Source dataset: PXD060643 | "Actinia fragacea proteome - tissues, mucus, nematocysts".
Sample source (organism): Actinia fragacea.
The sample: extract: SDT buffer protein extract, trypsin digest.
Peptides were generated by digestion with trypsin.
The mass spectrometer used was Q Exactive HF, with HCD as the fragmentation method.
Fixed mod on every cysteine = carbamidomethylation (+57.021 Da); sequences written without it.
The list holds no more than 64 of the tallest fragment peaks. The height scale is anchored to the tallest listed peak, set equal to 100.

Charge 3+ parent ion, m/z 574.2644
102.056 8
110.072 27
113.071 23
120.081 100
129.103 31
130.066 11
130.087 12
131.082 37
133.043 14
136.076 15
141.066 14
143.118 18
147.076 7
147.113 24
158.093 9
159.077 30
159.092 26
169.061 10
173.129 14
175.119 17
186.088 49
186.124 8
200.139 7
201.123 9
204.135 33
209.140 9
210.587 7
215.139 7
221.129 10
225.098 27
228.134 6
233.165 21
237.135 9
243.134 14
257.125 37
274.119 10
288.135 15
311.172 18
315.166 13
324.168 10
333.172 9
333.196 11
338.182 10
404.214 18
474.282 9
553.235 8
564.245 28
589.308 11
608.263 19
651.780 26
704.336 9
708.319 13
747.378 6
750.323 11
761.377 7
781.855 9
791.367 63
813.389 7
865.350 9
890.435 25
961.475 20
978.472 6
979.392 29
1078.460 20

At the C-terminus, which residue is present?
K (lysine).

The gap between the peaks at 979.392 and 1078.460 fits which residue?
That is a gap of 99.068, so it matches valine (V) (residue mass 99.068).

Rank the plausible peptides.
GTFISHVNDWCAEGK, 99%

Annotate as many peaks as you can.
imm(E) 102.06
imm(H) 110.07
imm(F) 120.08
y1-H2O 129.10
y1-NH3 130.09
a2 131.08
imm(C(cam)) 133.04
b2-H2O 141.07
y1 147.11
b2 159.08
imm(W) 159.09
internal IS-CO 173.13
y2-H2O 186.12
internal IS 201.12
y2 204.14
internal HV-CO 209.14
internal SH 225.10
internal HV 237.14
b3-H2O 288.14
y3-H2O 315.17
internal SHV 324.17
y3 333.17
internal ISH 338.18
y4 404.21
y5 564.25
y10++ 608.26
y11++ 651.78
y12++ 708.32
y6 750.32
y13++ 781.86
y7 865.35
y8 979.39
y9 1078.46

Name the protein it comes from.
Uncharacterized protein LOC116308215 (LOC116308215, A0A6P8J463, Actinia tenebrosa), residues 404 to 418.

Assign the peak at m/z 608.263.
The ion at m/z 608.263 is y10++, corresponding to the last 10 residues (HVNDWCAEGK), charge 2+.

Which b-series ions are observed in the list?
b2.

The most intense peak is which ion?
For m/z 120.081, the assignment is imm(F): the immonium ion of phenylalanine.